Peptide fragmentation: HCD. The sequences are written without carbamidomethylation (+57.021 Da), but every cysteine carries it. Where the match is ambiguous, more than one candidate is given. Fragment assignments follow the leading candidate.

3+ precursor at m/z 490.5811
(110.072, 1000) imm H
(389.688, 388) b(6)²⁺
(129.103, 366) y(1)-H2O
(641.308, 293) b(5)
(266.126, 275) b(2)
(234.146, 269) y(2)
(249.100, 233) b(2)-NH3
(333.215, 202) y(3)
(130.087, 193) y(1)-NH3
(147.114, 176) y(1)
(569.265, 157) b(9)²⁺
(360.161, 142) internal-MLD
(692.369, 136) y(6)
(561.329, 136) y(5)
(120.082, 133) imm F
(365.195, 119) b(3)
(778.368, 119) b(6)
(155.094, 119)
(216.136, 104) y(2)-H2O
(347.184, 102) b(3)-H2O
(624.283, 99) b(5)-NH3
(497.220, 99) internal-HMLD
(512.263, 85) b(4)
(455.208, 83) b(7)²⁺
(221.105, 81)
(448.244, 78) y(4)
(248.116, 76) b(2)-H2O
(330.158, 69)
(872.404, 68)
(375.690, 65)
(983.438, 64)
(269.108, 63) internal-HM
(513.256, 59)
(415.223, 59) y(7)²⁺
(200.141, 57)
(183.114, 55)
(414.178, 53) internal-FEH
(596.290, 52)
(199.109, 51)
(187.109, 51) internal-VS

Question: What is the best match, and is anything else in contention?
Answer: HQVFEHMLDVSK, 99%

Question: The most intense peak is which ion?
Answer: That's imm H at m/z 110.072, in other words the immonium ion of histidine.